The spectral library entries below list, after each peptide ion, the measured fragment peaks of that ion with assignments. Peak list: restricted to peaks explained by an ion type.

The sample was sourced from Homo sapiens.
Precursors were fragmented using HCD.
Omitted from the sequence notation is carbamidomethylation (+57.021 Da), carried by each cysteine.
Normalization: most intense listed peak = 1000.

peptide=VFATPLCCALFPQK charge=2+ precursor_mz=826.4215
247.145 : 1000 = b2
372.225 : 873 = y3
1233.614 : 869 = y10
219.150 : 796 = a2
120.081 : 569 = imm(F)
318.182 : 517 = b3
617.310 : 348 = y10^2
519.294 : 302 = y4
226.119 : 244 = internal PQ
147.113 : 232 = y1
715.326 : 225 = internal PLCCAL
1023.477 : 207 = y8
129.103 : 198 = y1-18
101.072 : 171 = imm(Q)
173.093 : 169 = internal AT
183.150 : 154 = internal PL-28
602.244 : 134 = internal PLCCA
419.230 : 133 = b4
211.145 : 130 = internal PL
320.161 : 128 = internal FAT
219.113 : 119 = internal FA
371.176 : 108 = internal PLC
130.087 : 106 = y1-17
1334.658 : 104 = y11
1136.561 : 100 = y9
1405.696 : 99 = y12
258.145 : 97 = y2-17
401.219 : 92 = b4-18
505.189 : 83 = internal LCCA
302.151 : 83 = internal FAT-18
668.336 : 74 = y11^2 isotope
632.376 : 73 = y5
694.346 : 71 = y12-18^2
667.835 : 67 = y11^2
863.447 : 63 = y7
703.414 : 63 = y6
145.097 : 60 = internal AT-28
275.173 : 57 = y2
199.108 : 56 = internal TP
391.235 : 54 = a4
155.082 : 52 = internal AT-18
531.205 : 50 = internal PLCC
171.113 : 50 = internal TP-28
Confidence in the match: 99%